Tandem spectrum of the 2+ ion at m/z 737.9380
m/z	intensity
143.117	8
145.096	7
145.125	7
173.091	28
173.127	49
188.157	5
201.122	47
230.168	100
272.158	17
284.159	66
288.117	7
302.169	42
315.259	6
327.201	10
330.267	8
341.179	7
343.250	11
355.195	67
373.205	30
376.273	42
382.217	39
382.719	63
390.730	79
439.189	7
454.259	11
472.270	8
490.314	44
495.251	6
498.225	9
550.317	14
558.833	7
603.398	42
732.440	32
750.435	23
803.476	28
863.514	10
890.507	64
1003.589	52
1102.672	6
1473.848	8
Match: SLTAVLSAELNK[TMT6plex] [99%]
Modified residues: a TMT 6/10/11-plex tag on K12; Calculated monoisotopic mass: 1473.8605 Da; Mass error: +0.6 ppm; Backbone bonds with an ion: 10 of 11; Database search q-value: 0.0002; From protein: Reticulon-4 (Rtn4, Q99P72); Location: 961-972; Species: Mus musculus; Stretches of unproven order: S1-L2
Ions assigned:
143.117	8	unassigned
145.096	7	internal TA-CO
145.125	7	unassigned
173.091	28	internal TA
173.127	49	a2
188.157	5	unassigned
201.122	47	b2
230.168	100	cleaved tag
272.158	17	internal TAV
284.159	66	b3-H2O
288.117	7	internal SAE
302.169	42	b3
315.259	6	unassigned
327.201	10	unassigned
330.267	8	unassigned
341.179	7	unassigned
343.250	11	unassigned
355.195	67	b4-H2O
373.205	30	b4
376.273	42	y1
382.217	39	unassigned
382.719	63	unassigned
390.730	79	unassigned
439.189	7	unassigned
454.259	11	b5-H2O
472.270	8	b5
490.314	44	y2
495.251	6	unassigned
498.225	9	unassigned
550.317	14	unassigned
558.833	7	unassigned
603.398	42	y3
732.440	32	y4
750.435	23	unassigned
803.476	28	y5
863.514	10	unassigned
890.507	64	y6
1003.589	52	y7
1102.672	6	unassigned
1473.848	8	unassigned

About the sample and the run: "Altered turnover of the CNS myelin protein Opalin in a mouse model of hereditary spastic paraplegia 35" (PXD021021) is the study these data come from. The sample was sourced from Mus musculus. The sample: material: brain myelin; mixed conditions: wild type and FA2H knockout at 6, 13 and 17 months. Proteins were proteolysed with trypsin. Mass spectrometer used: LTQ Orbitrap Velos. Charge deconvolution was applied to those fragments whose charge was readable.